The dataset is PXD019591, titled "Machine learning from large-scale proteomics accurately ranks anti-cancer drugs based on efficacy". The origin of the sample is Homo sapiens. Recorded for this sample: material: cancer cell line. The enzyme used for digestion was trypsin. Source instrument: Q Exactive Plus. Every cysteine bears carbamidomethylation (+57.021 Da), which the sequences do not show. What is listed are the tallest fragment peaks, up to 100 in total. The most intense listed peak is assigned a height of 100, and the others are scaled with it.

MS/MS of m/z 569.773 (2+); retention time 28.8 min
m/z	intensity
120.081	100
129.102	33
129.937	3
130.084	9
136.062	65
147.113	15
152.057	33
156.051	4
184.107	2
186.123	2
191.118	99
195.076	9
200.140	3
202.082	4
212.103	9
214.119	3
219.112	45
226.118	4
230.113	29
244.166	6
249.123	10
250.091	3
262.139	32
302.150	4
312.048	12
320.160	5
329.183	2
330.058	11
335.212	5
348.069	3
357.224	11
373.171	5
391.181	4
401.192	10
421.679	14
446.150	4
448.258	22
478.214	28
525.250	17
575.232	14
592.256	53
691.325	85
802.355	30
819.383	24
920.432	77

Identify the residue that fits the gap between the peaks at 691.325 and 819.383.
A gap of 128.058 fits glutamine (Q), residue mass 128.059.

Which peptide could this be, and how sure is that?
#1 AFTQVNSEDK, 0.99

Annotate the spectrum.
imm F at 120.081, y1-H2O at 129.102, y1-NH3 at 130.084, y1 at 147.113, int(VN-CO) at 186.123, a2 at 191.118, int(NS) at 202.082, int(TQ-H2O) at 212.103, int(VN) at 214.119, b2 at 219.112, int(TQ) at 230.113, int(FT) at 249.123, y2 at 262.139, b3-H2O at 302.150, b3 at 320.160, int(TQV) at 329.183, y3-H2O at 373.171, y3 at 391.181, y7-H2O++ at 401.192, int(NSED) at 446.150, y4 at 478.214, y9-H2O++ at 525.250, y5-NH3 at 575.232, y5 at 592.256, y6 at 691.325, y7-NH3 at 802.355, y7 at 819.383, y8 at 920.432

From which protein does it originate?
Large ribosomal subunit protein eL8 (RPL7A, P62424), residues 203 to 212.

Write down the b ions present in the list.
b2 and b3.